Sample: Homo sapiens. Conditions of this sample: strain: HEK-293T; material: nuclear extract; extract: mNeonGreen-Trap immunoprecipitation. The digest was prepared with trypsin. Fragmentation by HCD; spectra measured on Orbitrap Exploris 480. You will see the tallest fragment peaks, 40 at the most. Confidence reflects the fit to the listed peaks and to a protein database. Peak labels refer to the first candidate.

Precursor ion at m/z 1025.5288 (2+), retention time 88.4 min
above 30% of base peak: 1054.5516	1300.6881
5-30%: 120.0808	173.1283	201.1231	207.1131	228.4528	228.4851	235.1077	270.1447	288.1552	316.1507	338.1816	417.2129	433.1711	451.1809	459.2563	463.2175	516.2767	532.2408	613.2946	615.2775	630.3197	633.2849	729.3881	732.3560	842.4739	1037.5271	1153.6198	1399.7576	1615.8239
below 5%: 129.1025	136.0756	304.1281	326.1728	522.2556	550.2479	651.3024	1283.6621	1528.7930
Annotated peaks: 120.0808: immonium F, 129.1025: y(1)-H2O, 173.1283: a(2), 201.1231: b(2), 207.1131: int. SF-CO, 235.1077: int. SF, 270.1447: b(3)-H2O, 288.1552: b(3), 316.1507: int. SEV, 326.1728: int. PDL, 417.2129: b(4)-H2O, 451.1809: int. SFSE, 459.2563: y(4), 463.2175: int. FSEV, 516.2767: y(5), 522.2556: b(5), 613.2946: y(6)-NH3, 630.3197: y(6), 633.2849: b(6)-H2O, 651.3024: b(6), 729.3881: y(7), 732.3560: b(7)-H2O, 842.4739: y(8), 1037.5271: y(10)-NH3, 1054.5516: y(10), 1153.6198: y(11), 1283.6621: y(12)-NH3, 1300.6881: y(12), 1399.7576: y(13), 1528.7930: y(14), 1615.8239: y(15)
Ranking:
1) SLSFSEVFVPDLVNGPTNK - 0.99
Mods: none
Chemical formula: C93H144N22O30
Bond coverage: 13 of 18
From protein: Exonuclease 1 (EXO1, Q9UQ84)
Taxon: Homo sapiens